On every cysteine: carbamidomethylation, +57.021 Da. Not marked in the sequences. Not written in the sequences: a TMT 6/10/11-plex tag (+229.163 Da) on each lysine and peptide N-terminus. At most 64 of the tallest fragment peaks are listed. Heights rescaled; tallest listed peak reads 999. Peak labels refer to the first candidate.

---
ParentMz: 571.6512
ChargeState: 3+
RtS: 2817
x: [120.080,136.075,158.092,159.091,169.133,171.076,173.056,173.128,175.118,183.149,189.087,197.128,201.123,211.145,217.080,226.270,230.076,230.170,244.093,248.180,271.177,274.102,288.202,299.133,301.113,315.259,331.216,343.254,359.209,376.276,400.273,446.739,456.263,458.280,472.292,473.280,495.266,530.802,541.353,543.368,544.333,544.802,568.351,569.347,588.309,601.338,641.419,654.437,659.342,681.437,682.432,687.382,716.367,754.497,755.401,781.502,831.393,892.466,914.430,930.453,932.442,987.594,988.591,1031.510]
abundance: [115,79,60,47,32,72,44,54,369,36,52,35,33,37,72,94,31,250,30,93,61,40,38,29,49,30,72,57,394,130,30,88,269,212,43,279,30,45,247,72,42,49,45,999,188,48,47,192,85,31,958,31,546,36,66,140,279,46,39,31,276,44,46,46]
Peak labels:
175.118 y1+
288.202 y2+
473.280 y4+
588.309 y5+
659.342 y6+
716.367 y7+
831.393 y8+
932.442 y9+
1031.510 y10+
359.209 b1+
456.263 b2+
569.347 b3+
682.432 b4+
781.502 b5+
158.092 y1-NH3+
271.177 y2-NH3+
914.430 y9-H2O+
331.216 a1+
541.353 a3+
654.437 a4+
173.056 internal-N(deam)G
173.128 internal-VT-CO
183.149 internal-PL-CO
189.087 internal-TN(deam)-CO
201.123 internal-VT
211.145 internal-PL
217.080 internal-TN(deam)
230.076 internal-DN
244.093 internal-N(deam)GA
274.102 internal-TN(deam)G
301.113 internal-ADN
230.170 cleaved tag
Ranked matches:
1) EPLLVTN(deam)GADNALR: almost certain
Chemical formula: C71[13C]4H126N19[15N]O25 | Error: +0.6 ppm | Share of listed intensity explained: 77% | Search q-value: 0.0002 | From protein: WD repeat-containing protein 36 (WDR36, Q8NI36) | Location: 289-302 | Observed mass: 1711.932 Da

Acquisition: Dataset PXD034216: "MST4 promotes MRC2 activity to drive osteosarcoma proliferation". The sample was prepared from Homo sapiens. Enzymatic digestion was performed using trypsin. Spectra were recorded on Orbitrap Fusion using HCD fragmentation.